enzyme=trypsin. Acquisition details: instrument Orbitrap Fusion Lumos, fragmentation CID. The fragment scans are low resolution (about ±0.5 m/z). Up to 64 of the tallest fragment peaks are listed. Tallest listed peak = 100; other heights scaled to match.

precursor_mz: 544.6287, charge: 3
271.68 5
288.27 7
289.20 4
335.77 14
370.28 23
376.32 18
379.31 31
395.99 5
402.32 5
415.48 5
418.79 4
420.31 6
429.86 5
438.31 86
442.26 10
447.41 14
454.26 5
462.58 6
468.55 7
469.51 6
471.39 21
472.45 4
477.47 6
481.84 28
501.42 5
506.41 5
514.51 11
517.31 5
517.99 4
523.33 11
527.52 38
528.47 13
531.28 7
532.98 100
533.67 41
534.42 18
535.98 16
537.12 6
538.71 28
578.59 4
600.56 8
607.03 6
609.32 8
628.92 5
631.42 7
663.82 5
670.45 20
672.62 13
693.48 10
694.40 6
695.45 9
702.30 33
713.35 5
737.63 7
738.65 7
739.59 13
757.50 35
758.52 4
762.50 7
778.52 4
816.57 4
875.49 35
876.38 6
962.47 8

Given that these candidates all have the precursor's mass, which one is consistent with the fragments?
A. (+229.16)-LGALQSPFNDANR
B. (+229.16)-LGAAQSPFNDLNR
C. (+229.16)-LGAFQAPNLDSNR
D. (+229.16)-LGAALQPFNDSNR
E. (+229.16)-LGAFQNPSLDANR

Final answer: B, (+229.16)-LGAAQSPFNDLNR. Looking at matched b and y ions, we get 2 for A, 12 for B, 3 for C, 3 for D and 2 for E.

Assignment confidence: 99%
Explained peaks: 402.32 [y3] | 517.31 [y4] | 631.42 [y5] | 778.52 [y6] | 875.49 [y7] | 438.31 [y7^2+] | 962.47 [y8] | 481.84 [y8^2+] | 471.39 [b3] | 670.45 [b5] | 335.77 [b5^2+] | 757.50 [b6] | 379.31 [b6^2+] | 501.42 [b8^2+] | 672.62 [b11^2+] | 370.28 [b6-H2O^2+] | 538.71 [p-H2O^3+] | 472.45 [b3 M+1] | 758.52 [b6 M+1] | 876.38 [y7 M+1]